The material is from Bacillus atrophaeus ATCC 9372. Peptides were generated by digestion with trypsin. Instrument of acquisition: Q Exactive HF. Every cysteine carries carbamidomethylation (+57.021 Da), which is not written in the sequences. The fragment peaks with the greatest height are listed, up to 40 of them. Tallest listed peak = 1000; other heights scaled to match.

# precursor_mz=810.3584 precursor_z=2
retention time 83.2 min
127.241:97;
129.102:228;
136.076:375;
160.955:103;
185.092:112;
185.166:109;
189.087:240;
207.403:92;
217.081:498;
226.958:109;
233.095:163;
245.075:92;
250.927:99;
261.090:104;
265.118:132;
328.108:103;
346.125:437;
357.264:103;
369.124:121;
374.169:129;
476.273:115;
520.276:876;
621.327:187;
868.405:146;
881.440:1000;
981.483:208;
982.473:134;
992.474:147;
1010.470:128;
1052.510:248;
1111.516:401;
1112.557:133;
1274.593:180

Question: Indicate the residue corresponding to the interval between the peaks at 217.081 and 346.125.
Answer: Spacing 129.044 -> glutamate (E), residue mass 129.043.

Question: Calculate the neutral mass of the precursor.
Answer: A neutral mass of 1618.702 Da follows from (m/z − 1.00728) × 2.

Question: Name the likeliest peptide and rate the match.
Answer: TDEYTEPYTPFEK
Est. probability: 0.99

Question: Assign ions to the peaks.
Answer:
m/z 129.102: y1-H2O
m/z 136.076: imm(Y)
m/z 189.087: a2
m/z 217.081: b2
m/z 245.075: int(DE)
m/z 265.118: int(YT)
m/z 328.108: b3-H2O
m/z 346.125: b3
m/z 374.169: int(PFE)
m/z 520.276: y4
m/z 621.327: y5
m/z 881.440: y7
m/z 992.474: y8-H2O
m/z 1010.470: y8
m/z 1111.516: y9
m/z 1274.593: y10

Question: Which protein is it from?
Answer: Multifunctional fusion protein (secD, A0ABN3ZG29), residues 434 to 446.

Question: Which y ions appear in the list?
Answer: y4, y5, y7, y8, y9 and y10.

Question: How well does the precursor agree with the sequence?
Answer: Error in ppm: -1.0 (calculated m/z 810.3592).